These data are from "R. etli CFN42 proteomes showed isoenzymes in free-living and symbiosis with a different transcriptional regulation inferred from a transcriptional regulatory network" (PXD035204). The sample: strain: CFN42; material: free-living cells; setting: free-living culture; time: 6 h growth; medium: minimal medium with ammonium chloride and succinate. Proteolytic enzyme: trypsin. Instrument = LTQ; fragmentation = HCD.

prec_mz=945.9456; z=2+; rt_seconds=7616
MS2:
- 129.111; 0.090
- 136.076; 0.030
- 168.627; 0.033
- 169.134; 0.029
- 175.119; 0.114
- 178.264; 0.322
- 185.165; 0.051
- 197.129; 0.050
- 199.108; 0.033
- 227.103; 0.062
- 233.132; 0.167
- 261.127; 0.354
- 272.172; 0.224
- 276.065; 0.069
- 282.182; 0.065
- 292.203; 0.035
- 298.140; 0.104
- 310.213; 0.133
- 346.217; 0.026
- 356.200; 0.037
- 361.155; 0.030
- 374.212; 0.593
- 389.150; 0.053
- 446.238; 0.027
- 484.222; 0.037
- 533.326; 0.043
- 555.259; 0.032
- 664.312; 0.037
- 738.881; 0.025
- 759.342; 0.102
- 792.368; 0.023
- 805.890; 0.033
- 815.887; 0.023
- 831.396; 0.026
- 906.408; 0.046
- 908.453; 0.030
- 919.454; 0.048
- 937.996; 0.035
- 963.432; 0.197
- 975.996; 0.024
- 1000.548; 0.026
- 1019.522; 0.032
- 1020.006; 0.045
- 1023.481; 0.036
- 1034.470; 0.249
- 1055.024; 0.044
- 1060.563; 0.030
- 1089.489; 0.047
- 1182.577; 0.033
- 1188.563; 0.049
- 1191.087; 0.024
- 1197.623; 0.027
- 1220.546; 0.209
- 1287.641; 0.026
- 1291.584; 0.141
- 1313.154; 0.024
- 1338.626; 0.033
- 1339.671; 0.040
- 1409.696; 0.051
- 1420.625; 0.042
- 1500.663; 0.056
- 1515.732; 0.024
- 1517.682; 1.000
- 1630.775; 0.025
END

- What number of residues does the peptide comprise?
  Peptide length = 17 residues.

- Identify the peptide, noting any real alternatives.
  - M(+15.99)LIPEAWAGNQSMAAER [99%]

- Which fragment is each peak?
  y1 = 175.119, b2-CH4SO = 197.129, internal PE-CO = 199.108, internal PE = 227.103, a2 = 233.132, b2 = 261.127, internal PEA = 298.140, b3-CH4SO = 310.213, a3 = 346.217, b3-H2O = 356.200, internal SMAA = 361.155, b3 = 374.212, y4 = 446.238, internal PEAW = 484.222, internal PEAWA = 555.259, y6 = 664.312, y14++ = 759.342, y7 = 792.368, y15++ = 815.887, y8 = 906.408, y9 = 963.432, y10 = 1034.470, y11 = 1220.546, y12 = 1291.584, y13 = 1420.625, y14-NH3 = 1500.663, y14 = 1517.682, y15 = 1630.775

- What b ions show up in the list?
  b2 and b3.

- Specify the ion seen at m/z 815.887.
  m/z 815.887 is labelled y15++, which refers to the last 15 residues (IPEAWAGNQSMAAER), charge 2+.